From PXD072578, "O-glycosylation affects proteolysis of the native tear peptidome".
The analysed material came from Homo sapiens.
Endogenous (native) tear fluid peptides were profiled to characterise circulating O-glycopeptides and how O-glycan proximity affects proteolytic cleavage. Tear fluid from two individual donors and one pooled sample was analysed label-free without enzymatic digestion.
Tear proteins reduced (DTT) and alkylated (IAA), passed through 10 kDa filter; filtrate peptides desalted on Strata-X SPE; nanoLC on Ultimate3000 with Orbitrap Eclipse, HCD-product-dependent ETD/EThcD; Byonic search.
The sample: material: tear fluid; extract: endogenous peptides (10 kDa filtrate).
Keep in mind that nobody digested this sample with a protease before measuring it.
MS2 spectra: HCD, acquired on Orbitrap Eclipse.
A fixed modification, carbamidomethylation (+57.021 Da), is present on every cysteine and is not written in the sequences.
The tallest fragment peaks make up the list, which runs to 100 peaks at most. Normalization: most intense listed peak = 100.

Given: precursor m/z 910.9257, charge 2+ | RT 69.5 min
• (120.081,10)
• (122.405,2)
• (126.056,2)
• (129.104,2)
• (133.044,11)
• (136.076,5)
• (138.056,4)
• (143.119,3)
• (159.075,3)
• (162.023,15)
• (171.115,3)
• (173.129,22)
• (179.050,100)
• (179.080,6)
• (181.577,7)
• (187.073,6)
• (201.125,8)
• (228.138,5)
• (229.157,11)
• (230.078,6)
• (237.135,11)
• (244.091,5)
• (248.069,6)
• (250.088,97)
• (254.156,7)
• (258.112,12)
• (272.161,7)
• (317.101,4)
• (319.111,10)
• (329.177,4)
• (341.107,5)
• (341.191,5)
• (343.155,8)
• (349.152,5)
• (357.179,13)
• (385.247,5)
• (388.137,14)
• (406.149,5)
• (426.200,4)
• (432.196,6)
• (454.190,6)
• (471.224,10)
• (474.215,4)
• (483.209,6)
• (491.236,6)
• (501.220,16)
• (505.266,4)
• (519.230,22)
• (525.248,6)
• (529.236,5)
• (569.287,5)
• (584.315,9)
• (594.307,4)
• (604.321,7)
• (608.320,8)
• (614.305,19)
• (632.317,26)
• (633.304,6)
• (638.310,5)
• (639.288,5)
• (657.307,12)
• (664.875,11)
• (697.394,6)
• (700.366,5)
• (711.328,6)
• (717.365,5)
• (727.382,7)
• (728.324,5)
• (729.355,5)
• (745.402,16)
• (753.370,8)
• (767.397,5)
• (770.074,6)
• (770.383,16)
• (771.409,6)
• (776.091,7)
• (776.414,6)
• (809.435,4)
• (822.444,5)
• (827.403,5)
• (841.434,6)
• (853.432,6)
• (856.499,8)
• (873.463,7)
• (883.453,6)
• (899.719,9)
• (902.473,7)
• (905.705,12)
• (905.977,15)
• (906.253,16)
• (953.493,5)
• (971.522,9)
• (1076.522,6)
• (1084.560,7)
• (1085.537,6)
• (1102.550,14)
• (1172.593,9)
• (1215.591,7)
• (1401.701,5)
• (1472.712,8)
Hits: {"LSCSALLQDNIADAVAC": "98%"}
Elemental formula: C74H125N21O28S2; Theoretical neutral mass: 1819.8444 Da; Mass error: -4.2 ppm; Backbone bonds with an ion: 10 of 16; Taxon: Homo sapiens; Neutral mass: 1819.837 Da; Residues the ladder does not order: L1-S2, C3-A5, D9-I11, A12-D13
Peak identities: 179.050 [y1 +C] | 250.088 [y2 +A] | 349.152 [y3 +V] | 201.125 [b2 +LS] | 519.230 [b5 +CSA] | 632.317 [b6 +L] | 745.402 [b7 +L] | 873.463 [b8 +Q] | 1215.591 [b11 +DNI] | 1401.701 [b13 +AD] | 1472.712 [b14 +A] | 501.220 [b5-18] | 614.305 [b6-18] | 727.382 [b7-18] | 173.129 [a2] | 491.236 [a5] | 604.321 [a6] | 258.112 [ADA internal] | 272.161 [SAL internal] | 319.111 [CSA internal] | 357.179 [LQD internal] | 385.247 [SALL internal] | 432.196 [CSAL internal] | 471.224 [LQDN internal] | 133.044 [imm. C(cam)]